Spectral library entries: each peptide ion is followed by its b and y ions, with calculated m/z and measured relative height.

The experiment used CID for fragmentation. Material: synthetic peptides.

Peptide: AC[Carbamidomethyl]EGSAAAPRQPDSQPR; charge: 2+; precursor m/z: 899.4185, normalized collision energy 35
> (272.172,2) y(2)
> (361.118,1) b(3)
> (400.230,1) y(3)
> (418.139,1) b(4)
> (486.222,1) b(10)++
> (487.262,87) y(4)
> (492.254,1) y(8)++
> (505.171,1) b(5)
> (540.781,4) y(9)++
> (550.251,1) b(11)++
> (576.208,3) b(6)
> (576.299,3) y(10)++
> (602.289,1) y(5)
> (611.818,2) y(11)++
> (647.245,3) b(7)
> (647.337,3) y(12)++
> (656.291,1) b(13)++
> (690.853,2) y(13)++
> (699.342,8) y(6)
> (718.282,2) b(8)
> (719.363,44) y(14)++
> (783.885,5) y(15)++
> (812.363,1) b(16)++
> (815.335,1) b(9)
> (827.401,4) y(7)
> (863.900,1) y(16)++
> (971.436,5) b(10)
> (983.502,1) y(8)
> (1080.554,3) y(9)
> (1099.495,5) b(11)
> (1151.592,1) y(10)
> (1196.548,1) b(12)
> (1222.629,1) y(11)
> (1293.666,1) y(12)
> (1311.575,100) b(13)
> (1380.698,1) y(13)
> (1398.607,1) b(14)
> (1437.719,1) y(14)
> (1526.665,6) b(15)
> (1623.718,1) b(16)

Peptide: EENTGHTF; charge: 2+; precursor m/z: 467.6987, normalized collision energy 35
> (166.086,14) y(1)
> (231.111,5) y(4)++
> (259.092,12) b(2)
> (267.134,13) y(2)
> (334.635,1) b(6)++
> (338.656,29) y(6)++
> (373.135,2) b(3)
> (385.159,7) b(7)++
> (403.177,4) y(7)++
> (404.193,15) y(3)
> (461.214,100) y(4)
> (474.183,1) b(4)
> (531.205,1) b(5)
> (562.262,52) y(5)
> (668.263,5) b(6)
> (676.305,37) y(6)
> (769.311,4) b(7)
> (805.348,1) y(7)

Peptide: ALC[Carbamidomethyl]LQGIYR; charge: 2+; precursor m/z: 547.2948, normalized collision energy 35
> (175.119,4) y(1)
> (185.128,6) b(2)
> (318.677,1) y(5)++
> (338.182,42) y(2)
> (345.159,34) b(3)
> (375.219,1) y(6)++
> (451.266,7) y(3)
> (455.234,100) y(7)++
> (458.243,17) b(4)
> (508.288,62) y(4)
> (511.776,4) y(8)++
> (586.302,25) b(5)
> (636.346,47) y(5)
> (643.323,5) b(6)
> (749.430,49) y(6)
> (756.407,26) b(7)
> (909.461,45) y(7)
> (919.471,8) b(8)

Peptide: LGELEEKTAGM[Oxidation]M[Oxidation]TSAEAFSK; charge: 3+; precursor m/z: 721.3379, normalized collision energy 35
> (234.145,4) y(2)
> (291.150,1) y(5)++
> (300.155,21) b(3)
> (370.185,1) y(7)++
> (381.213,7) y(3)
> (400.213,2) b(7)++
> (413.239,13) b(4)
> (420.709,1) y(8)++
> (452.250,8) y(4)
> (486.256,4) b(9)++
> (494.226,5) y(9)++
> (542.282,15) b(5)
> (567.744,20) y(10)++
> (581.293,11) y(5)
> (588.284,10) b(11)++
> (596.255,21) y(11)++
> (631.773,8) y(12)++
> (652.330,30) y(6)
> (671.325,12) b(6)
> (682.297,11) y(13)++
> (712.326,60) b(13)++
> (739.362,31) y(7)
> (746.345,25) y(14)++
> (755.842,6) b(14)++
> (791.360,4) b(15)++
> (799.420,7) b(7)
> (810.866,60) y(15)++
> (840.410,18) y(8)
> (855.882,5) b(16)++
> (875.387,100) y(16)++
> (891.400,12) b(17)++
> (900.467,14) b(8)
> (931.929,77) y(17)++
> (964.934,7) b(18)++
> (971.504,19) b(9)
> (987.445,18) y(9)
> (996.450,22) y(18)++
> (1008.450,5) b(19)++
> (1024.961,35) y(19)++
> (1028.526,5) b(10)
> (1134.481,1) y(10)
> (1175.561,4) b(11)
> (1191.502,1) y(11)
> (1262.539,1) y(12)
> (1322.597,1) b(12)
> (1363.587,1) y(13)
> (1423.644,1) b(13)
> (1581.714,1) b(15)

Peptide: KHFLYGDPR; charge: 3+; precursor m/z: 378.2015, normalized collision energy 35
> (175.119,1) y(1)
> (194.103,1) y(3)++
> (207.118,1) b(3)++
> (222.614,1) y(4)++
> (263.660,1) b(4)++
> (266.161,1) b(2)
> (272.172,49) y(2)
> (304.145,2) y(5)++
> (345.192,4) b(5)++
> (360.687,1) y(6)++
> (387.199,1) y(3)
> (413.230,2) b(3)
> (431.216,100) b(7)++
> (434.222,1) y(7)++
> (444.220,3) y(4)
> (479.743,1) b(8)++
> (526.314,2) b(4)
> (607.283,2) y(5)
> (689.377,1) b(5)
> (720.367,1) y(6)
> (746.398,1) b(6)
> (861.425,1) b(7)

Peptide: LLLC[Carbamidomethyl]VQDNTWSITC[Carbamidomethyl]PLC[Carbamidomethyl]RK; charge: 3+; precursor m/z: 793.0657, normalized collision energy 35
> (227.175,2) b(2)
> (232.126,1) y(3)++
> (288.668,1) y(4)++
> (303.214,1) y(2)
> (337.194,1) y(5)++
> (340.259,2) b(3)
> (417.210,1) y(6)++
> (463.245,1) y(3)
> (467.733,2) y(7)++
> (500.290,3) b(4)
> (524.276,1) y(8)++
> (567.792,2) y(9)++
> (576.329,1) y(4)
> (599.359,6) b(5)
> (660.831,2) y(10)++
> (673.381,3) y(5)
> (727.417,4) b(6)
> (768.377,10) y(12)++
> (825.890,24) y(13)++
> (833.412,1) y(6)
> (842.444,2) b(7)
> (889.919,68) y(14)++
> (934.460,2) y(7)
> (939.453,70) y(15)++
> (956.487,1) b(8)
> (1019.469,100) y(16)++
> (1047.544,1) y(8)
> (1057.535,1) b(9)
> (1116.042,1) b(18)++
> (1132.553,4) y(18)++
> (1134.576,1) y(9)
> (1243.614,1) b(10)
> (1320.655,1) y(10)
> (1421.703,1) y(11)
> (1443.730,1) b(12)
> (1535.746,1) y(12)
> (1544.778,1) b(13)
> (1650.773,1) y(13)

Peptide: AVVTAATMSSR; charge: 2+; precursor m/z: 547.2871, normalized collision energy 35
> (171.113,9) b(2)
> (175.119,4) y(1)
> (262.151,47) y(2)
> (270.181,15) b(3)
> (291.139,1) y(5)++
> (349.183,54) y(3)
> (362.176,1) y(7)++
> (371.229,16) b(4)
> (412.700,3) y(8)++
> (442.266,37) b(5)
> (462.234,59) y(9)++
> (480.223,38) y(4)
> (511.769,2) y(10)++
> (513.303,32) b(6)
> (581.271,50) y(5)
> (614.351,24) b(7)
> (652.308,100) y(6)
> (723.345,40) y(7)
> (745.391,27) b(8)
> (824.393,68) y(8)
> (832.423,54) b(9)
> (919.455,6) b(10)
> (923.461,38) y(9)
> (1022.530,1) y(10)

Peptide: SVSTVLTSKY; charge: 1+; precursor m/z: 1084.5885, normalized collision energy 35
> (310.176,5) y(2)
> (375.187,7) b(4)
> (397.208,18) y(3)
> (474.256,24) b(5)
> (498.256,75) y(4)
> (587.340,29) b(6)
> (611.340,100) y(5)
> (688.388,31) b(7)
> (710.408,29) y(6)
> (775.420,29) b(8)
> (811.456,25) y(7)
> (898.488,92) y(8)
> (903.515,64) b(9)
> (997.556,4) y(9)

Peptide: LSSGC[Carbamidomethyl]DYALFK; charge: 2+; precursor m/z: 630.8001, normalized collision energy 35
> (201.123,9) b(2)
> (288.155,1) b(3)
> (294.181,22) y(2)
> (321.186,1) y(5)++
> (345.177,2) b(4)
> (407.265,15) y(3)
> (458.715,11) y(7)++
> (478.302,15) y(4)
> (487.226,5) y(8)++
> (505.208,2) b(5)
> (530.742,82) y(9)++
> (574.258,29) y(10)++
> (620.234,8) b(6)
> (641.366,20) y(5)
> (756.393,25) y(6)
> (783.298,4) b(7)
> (854.335,6) b(8)
> (916.423,22) y(7)
> (967.419,14) b(9)
> (973.445,36) y(8)
> (1060.477,100) y(9)
> (1114.487,12) b(10)
> (1147.509,18) y(10)